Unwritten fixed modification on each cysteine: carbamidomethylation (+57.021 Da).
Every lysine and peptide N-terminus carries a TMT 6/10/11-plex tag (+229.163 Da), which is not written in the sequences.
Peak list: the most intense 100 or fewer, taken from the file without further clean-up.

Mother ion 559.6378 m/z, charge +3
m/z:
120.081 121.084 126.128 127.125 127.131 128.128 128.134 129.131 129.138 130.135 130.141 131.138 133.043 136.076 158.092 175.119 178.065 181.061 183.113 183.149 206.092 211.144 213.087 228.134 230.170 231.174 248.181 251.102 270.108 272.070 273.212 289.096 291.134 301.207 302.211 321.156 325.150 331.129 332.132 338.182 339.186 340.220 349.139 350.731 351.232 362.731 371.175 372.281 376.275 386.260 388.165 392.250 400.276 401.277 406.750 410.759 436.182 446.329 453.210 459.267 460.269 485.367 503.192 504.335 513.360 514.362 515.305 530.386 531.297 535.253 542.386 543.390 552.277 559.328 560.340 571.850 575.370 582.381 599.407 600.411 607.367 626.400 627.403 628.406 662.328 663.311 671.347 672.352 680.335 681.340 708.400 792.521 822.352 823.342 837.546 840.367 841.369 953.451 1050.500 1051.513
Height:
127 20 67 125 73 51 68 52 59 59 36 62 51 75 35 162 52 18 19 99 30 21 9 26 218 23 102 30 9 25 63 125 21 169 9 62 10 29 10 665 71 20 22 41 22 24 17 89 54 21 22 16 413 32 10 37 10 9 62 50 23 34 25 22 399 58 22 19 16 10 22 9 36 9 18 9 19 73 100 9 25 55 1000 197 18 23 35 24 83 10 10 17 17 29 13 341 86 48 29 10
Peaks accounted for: y1 at 175.119, y2 at 338.182, y3 at 453.210, y4 at 552.277, y5 at 680.335, y6 at 840.367, y7 at 953.451, y8 at 1050.500, b1 at 301.207, b2 at 400.276, b3 at 513.360, b4 at 627.403, b6 at 837.546, y1-NH3 at 158.092, y2-NH3 at 321.156, y3-NH3 at 436.182, y4-NH3 at 535.253, y5-H2O at 662.328, y5-NH3 at 663.311, y6-H2O at 822.352, y6-NH3 at 823.342, a1 at 273.212, a2 at 372.281, a3 at 485.367, a4 at 599.407, PL-CO internal at 183.149, PL internal at 211.144, LN internal at 228.134, CQ internal at 289.096, PLC internal at 371.175, CQV internal at 388.165, CQVD internal at 503.192, Imm-C(cam) at 133.043, Imm-Y at 136.076, whole tag at 230.170, reporter ion at 126.128, reporter ion at 127.125, reporter ion at 127.131, reporter ion at 128.128, reporter ion at 128.134, reporter ion at 129.131, reporter ion at 129.138, reporter ion at 130.135, reporter ion at 130.141, reporter ion at 131.138, whole tag M+1 at 231.174, b1 M+1 at 302.211, y2 M+1 at 339.186, b2 M+1 at 401.277, b3 M+1 at 514.362, a4 M+1 at 600.411, b4 M+1 at 628.406, y5 M+1 at 681.340, y6 M+1 at 841.369, y8 M+1 at 1051.513
First choice: AVLNPLCQVDYR - firm
Modifications: only the fixed ones
Theoretical neutral mass: 1675.8919 Da
Precursor error: -0.2 ppm
Share of listed intensity explained: 82%
Bonds covered: 11 of 11
Measured neutral mass: 1675.892 Da
Order taken from the database: none

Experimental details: In terms of species, the sample is from Homo sapiens. Conditions of this sample: material: lung tissue; clinical group: never-smoker lung adenocarcinoma without EGFR or ALK alteration; extract: tryptic peptides, high-pH reversed-phase fraction, global proteome; fraction: 12. Enzymatic digestion was performed using trypsin. Precursors were fragmented using HCD; instrument: Q Exactive.